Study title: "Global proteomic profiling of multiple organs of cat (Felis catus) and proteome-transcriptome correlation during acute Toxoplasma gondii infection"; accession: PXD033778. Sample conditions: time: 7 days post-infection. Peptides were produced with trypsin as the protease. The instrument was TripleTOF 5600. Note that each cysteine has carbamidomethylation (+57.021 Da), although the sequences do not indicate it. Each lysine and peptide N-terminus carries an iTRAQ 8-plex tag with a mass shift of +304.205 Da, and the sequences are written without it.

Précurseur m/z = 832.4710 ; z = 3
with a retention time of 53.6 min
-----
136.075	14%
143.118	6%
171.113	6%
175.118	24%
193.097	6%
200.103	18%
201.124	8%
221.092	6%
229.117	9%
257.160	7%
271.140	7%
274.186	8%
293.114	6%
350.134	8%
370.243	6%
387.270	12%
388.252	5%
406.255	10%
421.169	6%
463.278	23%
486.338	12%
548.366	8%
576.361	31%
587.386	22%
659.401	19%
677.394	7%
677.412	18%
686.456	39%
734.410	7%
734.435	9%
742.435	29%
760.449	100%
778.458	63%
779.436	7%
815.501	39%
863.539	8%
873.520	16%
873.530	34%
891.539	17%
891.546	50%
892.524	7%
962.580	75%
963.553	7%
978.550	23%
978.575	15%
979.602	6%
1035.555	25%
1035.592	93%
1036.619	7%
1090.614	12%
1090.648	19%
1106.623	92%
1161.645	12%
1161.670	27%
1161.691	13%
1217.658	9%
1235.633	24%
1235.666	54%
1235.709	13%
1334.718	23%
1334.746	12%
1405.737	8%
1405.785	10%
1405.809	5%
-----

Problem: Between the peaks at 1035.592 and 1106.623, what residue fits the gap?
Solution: The interval measures 71.031 and matches alanine (A), residue mass 71.037.

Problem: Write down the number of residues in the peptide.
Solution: Residues: 21.

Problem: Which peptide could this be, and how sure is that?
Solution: {"TGLTTLAQAVEAGYEVTVLVR": "99%"}

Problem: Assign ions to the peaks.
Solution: 175.118 y(1); 274.186 y(2); 387.270 y(3); 486.338 y(4); 587.386 y(5); 686.456 y(6); 815.501 y(7); 978.550 y(8); 1035.592 y(9); 1106.623 y(10); 1235.666 y(11); 1334.718 y(12); 1405.785 y(13); 406.255 b(1); 463.278 b(2); 576.361 b(3); 677.412 b(4); 778.458 b(5); 891.546 b(6); 962.580 b(7); 1090.648 b(8); 1161.670 b(9); 257.160 y(2)-17; 370.243 y(3)-17; 1217.658 y(11)-18; 659.401 b(4)-18; 760.449 b(5)-18; 873.530 b(6)-18; 548.366 a(3); 143.118 GL-28 internal; 171.113 GL internal; 193.097 GY-28 internal; 200.103 AQ internal; 201.124 VT internal; 221.092 GY internal; 229.117 VE internal; 271.140 AQA internal; 293.114 YE internal; 350.134 GYE internal; 421.169 EAGY internal; 136.075 imm Y

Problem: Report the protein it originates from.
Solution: NAD(P)-binding domain-containing protein (BLVRB, A0ABI8AMI3), residues 15 to 35.

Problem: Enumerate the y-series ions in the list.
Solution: y1, y2, y3, y4, y5, y6, y7, y8, y9, y10, y11, y12 and y13.